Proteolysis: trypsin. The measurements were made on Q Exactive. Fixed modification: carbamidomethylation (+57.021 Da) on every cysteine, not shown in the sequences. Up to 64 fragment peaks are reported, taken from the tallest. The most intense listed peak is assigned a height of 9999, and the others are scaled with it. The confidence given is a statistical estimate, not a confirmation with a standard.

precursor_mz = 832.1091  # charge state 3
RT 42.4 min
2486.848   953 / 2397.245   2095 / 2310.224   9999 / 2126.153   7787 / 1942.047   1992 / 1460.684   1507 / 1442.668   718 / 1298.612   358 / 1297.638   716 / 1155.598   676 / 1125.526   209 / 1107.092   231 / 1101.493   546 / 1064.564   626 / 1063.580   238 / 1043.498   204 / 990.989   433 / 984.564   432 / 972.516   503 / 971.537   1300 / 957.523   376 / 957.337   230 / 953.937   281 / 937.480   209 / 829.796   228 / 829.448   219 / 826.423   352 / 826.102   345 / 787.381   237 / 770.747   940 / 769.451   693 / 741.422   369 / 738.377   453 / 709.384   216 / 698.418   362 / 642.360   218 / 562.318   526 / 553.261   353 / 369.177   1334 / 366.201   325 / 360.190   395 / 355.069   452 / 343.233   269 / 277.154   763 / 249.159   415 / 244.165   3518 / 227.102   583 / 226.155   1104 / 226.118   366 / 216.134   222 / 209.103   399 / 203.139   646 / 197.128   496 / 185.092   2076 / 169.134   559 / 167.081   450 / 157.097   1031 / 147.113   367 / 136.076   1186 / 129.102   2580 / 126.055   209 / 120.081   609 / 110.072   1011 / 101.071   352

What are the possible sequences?
PSPSPSPSLSSTQSAVSKAGAGAVVPK
P(correct): 99%

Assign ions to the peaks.
2310.224: y25
2126.153: y23
244.165: y2
129.102: y1-H2O
2397.245: y26
185.092: b2
1942.047: y21
369.177: b4
971.537: y21^2
226.155: y2-H2O
157.097: a2
770.747: y25^3
769.451: y9
1155.598: y25^2
169.134: internal VP-CO
197.128: internal VP
167.081: b2-H2O
984.564: y11
147.113: y1
698.418: y8
553.261: b6
101.071: Q immonium
826.423: precursor-NH3^3
826.102: precursor-H2O^3
343.233: y3
1063.580: y23^2
1107.092: y24^2
216.134: internal SK
937.480: b10
1125.526: b12